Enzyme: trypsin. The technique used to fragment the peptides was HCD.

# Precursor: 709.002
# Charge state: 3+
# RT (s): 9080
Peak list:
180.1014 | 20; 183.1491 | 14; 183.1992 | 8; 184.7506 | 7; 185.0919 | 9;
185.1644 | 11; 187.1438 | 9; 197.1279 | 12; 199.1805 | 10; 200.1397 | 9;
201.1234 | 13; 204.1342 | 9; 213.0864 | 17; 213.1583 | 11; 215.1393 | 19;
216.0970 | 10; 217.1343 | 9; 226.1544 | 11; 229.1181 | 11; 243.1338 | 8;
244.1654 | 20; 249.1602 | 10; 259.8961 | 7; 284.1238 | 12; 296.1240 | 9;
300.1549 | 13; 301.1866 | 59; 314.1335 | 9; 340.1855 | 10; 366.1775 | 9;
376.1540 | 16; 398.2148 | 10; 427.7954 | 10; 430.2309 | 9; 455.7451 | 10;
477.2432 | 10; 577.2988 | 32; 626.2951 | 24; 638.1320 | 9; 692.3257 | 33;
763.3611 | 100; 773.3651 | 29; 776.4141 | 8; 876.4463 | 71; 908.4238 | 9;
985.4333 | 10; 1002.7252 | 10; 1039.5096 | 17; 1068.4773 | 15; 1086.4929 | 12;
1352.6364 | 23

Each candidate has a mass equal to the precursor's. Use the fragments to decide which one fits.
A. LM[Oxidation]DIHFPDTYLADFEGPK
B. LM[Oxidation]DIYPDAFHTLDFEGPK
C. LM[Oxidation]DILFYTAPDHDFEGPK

Answer: A
b and y ions matched: 13 for A, 6 for B and 6 for C.

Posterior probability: 98%
Fragment matches:
185.0919	internal-PD-CO
197.1279	b(2)-CH4SO+
201.1234	internal-DI-CO
213.0864	internal-PD
226.1544	y(2)-H2O+
229.1181	internal-DI
244.1654	y(2)+
284.1238	internal-EGP
296.1240	internal-PDT-H2O
300.1549	internal-LAD
301.1866	y(3)+
314.1335	internal-PDT
366.1775	internal-DIH
376.1540	b(3)+
430.2309	y(4)+
577.2988	y(5)+
626.2951	b(5)+
692.3257	y(6)+
763.3611	y(7)+
773.3651	b(6)+
876.4463	y(8)+
1039.5096	y(9)+
1068.4773	b(9)-H2O+
1086.4929	b(9)+
1352.6364	y(12)+